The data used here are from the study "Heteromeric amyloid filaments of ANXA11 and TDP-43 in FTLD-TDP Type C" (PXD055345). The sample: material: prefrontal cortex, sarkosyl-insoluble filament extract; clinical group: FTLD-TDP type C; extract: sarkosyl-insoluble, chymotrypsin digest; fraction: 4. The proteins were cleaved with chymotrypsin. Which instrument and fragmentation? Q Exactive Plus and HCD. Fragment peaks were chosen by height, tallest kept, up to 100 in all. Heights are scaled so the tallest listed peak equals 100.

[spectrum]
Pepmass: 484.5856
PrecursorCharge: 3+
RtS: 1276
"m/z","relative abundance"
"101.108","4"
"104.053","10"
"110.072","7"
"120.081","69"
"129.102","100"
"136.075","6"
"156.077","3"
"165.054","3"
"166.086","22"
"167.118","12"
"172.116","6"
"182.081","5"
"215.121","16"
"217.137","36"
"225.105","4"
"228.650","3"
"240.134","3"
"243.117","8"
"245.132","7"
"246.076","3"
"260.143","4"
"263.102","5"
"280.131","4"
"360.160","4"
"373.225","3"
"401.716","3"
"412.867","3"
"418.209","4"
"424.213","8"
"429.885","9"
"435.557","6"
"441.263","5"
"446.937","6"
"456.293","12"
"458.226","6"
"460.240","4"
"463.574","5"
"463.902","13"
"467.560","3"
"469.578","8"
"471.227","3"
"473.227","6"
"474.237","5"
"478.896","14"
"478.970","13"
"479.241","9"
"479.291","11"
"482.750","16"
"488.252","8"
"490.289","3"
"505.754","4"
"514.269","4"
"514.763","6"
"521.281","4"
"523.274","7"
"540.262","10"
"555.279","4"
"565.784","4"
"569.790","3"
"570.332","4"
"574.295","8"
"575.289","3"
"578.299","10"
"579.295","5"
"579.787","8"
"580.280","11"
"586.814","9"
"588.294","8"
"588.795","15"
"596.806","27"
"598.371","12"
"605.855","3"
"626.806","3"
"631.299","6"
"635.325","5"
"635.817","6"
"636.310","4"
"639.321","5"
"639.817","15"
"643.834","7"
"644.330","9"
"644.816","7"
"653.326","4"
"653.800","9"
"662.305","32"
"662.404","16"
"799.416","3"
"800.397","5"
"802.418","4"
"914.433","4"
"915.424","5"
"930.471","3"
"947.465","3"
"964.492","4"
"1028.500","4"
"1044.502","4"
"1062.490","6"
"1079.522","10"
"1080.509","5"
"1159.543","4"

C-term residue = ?
That is phenylalanine (F).

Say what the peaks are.
  120.081 imm(F)
  596.806 y10²⁺
  166.086 y1
  482.750 y8²⁺
  104.053 imm(M)
  578.299 b10-NH3²⁺
  540.262 y9²⁺
  1079.522 y9
  586.814 b10²⁺
  644.330 b11²⁺ 13C
  588.294 y10-NH3²⁺
  243.117 b2-NH3
  488.252 b4
  643.834 b11²⁺
  1062.490 y9-NH3
  263.102 y2-NH3
  474.237 y8-NH3²⁺
  635.325 b11-NH3²⁺
  260.143 b2
  521.281 b9-NH3²⁺
  360.160 int(MID)
  280.131 y2
  101.108 a1
  653.326 y11-H2O²⁺
  964.492 y8
  802.418 b7
  575.289 b5
  401.716 b7²⁺
  471.227 b4-NH3
  947.465 y8-NH3
  373.225 b3

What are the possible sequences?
{"KMIDSARKQNNF": "99%"}

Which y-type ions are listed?
y1, y2, y8, y9 and y10.

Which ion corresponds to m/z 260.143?
For m/z 260.143, the assignment is b2: the first 2 residues (KM), charge 1+.

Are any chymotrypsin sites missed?
No.

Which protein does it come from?
DNA-dependent protein kinase catalytic subunit (PRKDC, P78527), residues 3241 to 3252.